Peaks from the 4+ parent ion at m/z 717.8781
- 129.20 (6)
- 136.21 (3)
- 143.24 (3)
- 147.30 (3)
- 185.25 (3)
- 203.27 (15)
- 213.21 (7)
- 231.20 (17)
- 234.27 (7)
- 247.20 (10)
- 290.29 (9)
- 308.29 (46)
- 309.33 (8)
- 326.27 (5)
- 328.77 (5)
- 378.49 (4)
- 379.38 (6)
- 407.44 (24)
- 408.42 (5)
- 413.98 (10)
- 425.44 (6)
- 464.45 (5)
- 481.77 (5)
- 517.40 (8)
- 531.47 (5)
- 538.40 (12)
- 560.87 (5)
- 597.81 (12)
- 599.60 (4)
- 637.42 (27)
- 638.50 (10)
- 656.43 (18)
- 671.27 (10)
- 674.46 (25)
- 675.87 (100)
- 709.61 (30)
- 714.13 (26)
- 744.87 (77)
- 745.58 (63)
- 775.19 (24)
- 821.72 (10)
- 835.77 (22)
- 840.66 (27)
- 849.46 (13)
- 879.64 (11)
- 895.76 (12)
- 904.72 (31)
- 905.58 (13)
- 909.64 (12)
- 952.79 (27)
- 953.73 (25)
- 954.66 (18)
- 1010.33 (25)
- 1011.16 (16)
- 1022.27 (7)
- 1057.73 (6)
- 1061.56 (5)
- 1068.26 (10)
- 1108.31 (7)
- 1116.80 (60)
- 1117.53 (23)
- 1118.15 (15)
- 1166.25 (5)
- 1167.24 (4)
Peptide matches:
1. GLHVMVPDIVQMHIETLEAVHRESK | confident
Chemical formula: C125H206N36O37S2; Monoisotopic mass: 2867.4786 Da; Precursor error: +1.6 ppm; Share of listed intensity explained: 50%; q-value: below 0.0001; Taxon: Mus musculus
Explained peaks:
147.30  y1
234.27  y2
656.43  y5
328.77  y5(2+)
378.49  y6(2+)
413.98  y7(2+)
775.19  y13(2+)
517.40  y13(3+)
840.66  y14(2+)
560.87  y14(3+)
904.72  y15(2+)
674.46  y17(3+)
1068.26  y18(2+)
1116.80  y19(2+)
744.87  y19(3+)
1166.25  y20(2+)
821.72  y21(3+)
308.29  b3
407.44  b4
538.40  b5
637.42  b6
849.46  b8
425.44  b8(2+)
481.77  b9(2+)
1061.56  b10
531.47  b10(2+)
1022.27  b18(2+)
1057.73  b19(2+)
129.20  y1-H2O
895.76  y15-H2O(2+)
290.29  b3-H2O
143.24  a2
379.38  a4
408.42  b4 iso1
638.50  b6 iso1

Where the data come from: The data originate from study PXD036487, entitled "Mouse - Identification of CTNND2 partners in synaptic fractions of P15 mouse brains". In terms of species, the sample is from Mus musculus. Experimental condition: strain: Swiss; material: brain synaptic membrane fraction; time: postnatal day 15. Protein cleavage by trypsin. The spectra come from Orbitrap Fusion, and fragmentation was by HCD. Fragments were measured at unit resolution, so match them within 0.5 m/z.